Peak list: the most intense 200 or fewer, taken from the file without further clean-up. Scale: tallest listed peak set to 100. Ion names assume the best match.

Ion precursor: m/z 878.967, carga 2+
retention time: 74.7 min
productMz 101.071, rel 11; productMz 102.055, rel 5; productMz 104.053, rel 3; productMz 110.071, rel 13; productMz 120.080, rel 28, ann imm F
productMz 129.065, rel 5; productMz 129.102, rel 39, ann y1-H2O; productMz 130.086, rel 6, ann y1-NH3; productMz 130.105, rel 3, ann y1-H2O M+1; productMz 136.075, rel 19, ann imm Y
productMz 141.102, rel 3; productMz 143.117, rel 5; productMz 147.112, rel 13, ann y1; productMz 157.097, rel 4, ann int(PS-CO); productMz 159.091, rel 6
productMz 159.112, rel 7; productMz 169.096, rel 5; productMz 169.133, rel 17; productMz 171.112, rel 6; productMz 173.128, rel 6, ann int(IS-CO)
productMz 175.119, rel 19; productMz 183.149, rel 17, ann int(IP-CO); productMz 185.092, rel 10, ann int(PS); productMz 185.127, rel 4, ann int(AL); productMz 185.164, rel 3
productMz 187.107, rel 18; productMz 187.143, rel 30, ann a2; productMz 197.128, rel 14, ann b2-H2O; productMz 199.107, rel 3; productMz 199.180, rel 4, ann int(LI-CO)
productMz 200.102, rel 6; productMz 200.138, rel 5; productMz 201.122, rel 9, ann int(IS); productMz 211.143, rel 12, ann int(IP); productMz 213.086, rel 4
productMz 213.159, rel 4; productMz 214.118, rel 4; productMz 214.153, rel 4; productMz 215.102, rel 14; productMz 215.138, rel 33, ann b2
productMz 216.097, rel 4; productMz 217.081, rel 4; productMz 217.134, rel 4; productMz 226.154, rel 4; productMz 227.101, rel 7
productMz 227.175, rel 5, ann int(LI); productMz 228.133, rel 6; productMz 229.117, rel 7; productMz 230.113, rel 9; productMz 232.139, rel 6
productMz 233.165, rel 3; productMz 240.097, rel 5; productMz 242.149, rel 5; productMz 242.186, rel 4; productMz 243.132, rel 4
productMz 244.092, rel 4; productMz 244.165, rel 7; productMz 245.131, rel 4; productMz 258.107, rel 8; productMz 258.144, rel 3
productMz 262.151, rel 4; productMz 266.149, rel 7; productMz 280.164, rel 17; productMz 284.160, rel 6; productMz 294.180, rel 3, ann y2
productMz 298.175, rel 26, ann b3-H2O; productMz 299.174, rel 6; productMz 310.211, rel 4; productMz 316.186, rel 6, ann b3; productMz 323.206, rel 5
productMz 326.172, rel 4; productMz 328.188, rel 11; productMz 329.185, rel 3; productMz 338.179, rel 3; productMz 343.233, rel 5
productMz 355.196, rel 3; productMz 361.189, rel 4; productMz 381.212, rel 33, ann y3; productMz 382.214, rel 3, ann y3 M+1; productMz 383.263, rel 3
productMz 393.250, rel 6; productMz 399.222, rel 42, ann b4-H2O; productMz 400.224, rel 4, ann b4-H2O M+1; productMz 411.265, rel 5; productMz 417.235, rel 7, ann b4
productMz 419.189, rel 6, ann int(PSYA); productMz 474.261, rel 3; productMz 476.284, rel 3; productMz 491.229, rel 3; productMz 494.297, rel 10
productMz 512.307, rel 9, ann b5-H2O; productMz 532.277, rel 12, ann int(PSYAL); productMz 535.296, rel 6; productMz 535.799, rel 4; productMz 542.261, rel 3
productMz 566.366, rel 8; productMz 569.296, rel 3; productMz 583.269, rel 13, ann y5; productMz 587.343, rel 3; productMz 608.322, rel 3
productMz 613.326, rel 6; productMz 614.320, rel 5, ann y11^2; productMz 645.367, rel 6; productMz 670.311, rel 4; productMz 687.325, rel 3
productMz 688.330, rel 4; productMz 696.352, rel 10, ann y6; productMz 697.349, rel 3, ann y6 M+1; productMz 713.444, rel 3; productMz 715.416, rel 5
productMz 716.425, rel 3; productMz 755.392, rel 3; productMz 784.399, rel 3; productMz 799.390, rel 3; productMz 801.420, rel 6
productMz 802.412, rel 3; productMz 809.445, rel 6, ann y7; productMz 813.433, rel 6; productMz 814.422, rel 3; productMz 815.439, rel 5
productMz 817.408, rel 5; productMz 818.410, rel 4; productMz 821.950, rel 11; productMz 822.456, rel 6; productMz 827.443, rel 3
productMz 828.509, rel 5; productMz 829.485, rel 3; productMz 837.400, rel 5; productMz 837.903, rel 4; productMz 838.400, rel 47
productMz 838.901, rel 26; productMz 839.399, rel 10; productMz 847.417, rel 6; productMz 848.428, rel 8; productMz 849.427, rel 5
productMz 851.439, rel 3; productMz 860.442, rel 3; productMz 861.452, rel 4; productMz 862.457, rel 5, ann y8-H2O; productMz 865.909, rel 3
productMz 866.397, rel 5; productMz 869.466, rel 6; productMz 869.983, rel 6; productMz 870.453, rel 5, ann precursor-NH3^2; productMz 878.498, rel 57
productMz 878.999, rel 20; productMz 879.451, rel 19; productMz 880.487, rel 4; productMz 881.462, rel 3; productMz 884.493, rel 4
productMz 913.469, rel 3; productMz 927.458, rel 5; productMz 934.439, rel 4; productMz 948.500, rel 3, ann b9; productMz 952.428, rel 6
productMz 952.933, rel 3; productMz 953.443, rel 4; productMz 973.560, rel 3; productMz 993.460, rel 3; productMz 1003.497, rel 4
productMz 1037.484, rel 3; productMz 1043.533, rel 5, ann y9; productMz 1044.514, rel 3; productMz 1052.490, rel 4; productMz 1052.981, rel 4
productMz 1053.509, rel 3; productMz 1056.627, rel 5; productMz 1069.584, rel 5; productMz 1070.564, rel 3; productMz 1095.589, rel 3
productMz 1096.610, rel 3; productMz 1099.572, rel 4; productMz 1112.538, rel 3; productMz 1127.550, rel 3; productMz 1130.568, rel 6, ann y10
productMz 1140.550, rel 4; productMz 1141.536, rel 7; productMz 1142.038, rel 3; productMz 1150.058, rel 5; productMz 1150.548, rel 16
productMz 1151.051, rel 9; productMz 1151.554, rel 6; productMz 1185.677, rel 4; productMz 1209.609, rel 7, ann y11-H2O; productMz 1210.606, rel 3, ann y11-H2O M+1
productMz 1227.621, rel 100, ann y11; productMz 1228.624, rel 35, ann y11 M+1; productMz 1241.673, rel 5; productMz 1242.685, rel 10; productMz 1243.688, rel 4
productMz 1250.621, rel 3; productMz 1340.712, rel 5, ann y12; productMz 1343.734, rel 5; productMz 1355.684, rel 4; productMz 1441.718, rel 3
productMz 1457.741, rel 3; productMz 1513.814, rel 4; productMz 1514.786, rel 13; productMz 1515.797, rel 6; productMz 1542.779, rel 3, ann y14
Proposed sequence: TITTIPSYALISDSFK
P(correct): 0.99
Molecular formula: C81H129N17O26; Monoisotopic mass: 1755.9295 Da; Explained intensity: 39%; Bonds covered: 12 of 15; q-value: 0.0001; Precursor neutral mass: 1755.919 Da; Order not shown by the fragments: T1-I2, Y8-A9, S12-D13

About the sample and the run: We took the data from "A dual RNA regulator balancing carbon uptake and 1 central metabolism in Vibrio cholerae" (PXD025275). Origin (species): Vibrio cholerae O1 biovar El Tor str. N16961. Digestion of the proteins employed trypsin. Recorded with HCD fragmentation (instrument: Q Exactive Plus).